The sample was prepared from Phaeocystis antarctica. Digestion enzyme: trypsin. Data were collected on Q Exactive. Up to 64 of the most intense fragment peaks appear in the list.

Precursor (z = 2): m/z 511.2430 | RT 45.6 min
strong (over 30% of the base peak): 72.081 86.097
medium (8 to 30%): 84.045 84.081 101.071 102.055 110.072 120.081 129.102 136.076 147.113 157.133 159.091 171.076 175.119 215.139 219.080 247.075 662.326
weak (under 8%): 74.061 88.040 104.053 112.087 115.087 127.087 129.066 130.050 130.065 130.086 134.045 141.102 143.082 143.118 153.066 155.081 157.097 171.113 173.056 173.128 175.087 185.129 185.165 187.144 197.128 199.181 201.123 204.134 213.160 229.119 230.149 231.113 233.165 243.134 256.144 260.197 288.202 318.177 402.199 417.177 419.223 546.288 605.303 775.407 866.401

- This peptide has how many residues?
  Length: 9 residues.

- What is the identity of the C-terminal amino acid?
  The residue is lysine (K).

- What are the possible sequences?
  DMIGWTNGK (0.99)

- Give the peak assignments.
  74.061 (T immonium) | 84.081 (K-NH3 immonium) | 86.097 (L/I immonium) | 88.040 (a1) | 104.053 (M immonium) | 129.102 (y1-H2O) | 130.086 (y1-NH3) | 147.113 (y1) | 159.091 (W immonium) | 204.134 (y2) | 219.080 (a2) | 247.075 (b2) | 318.177 (y3) | 402.199 (y4-NH3) | 417.177 (b4) | 419.223 (y4) | 605.303 (y5) | 662.326 (y6) | 775.407 (y7)

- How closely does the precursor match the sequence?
  theoretical_mz=511.2422; error=+1.5 ppm.

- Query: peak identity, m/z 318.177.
  m/z 318.177 = y3; the last 3 residues (NGK), charge 1+.

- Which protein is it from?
  Uncharacterized protein (PANT1444_LOCUS19099, A0A7S0I0T5), residues 151 to 159.

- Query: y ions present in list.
  y1, y2, y3, y4, y5, y6 and y7.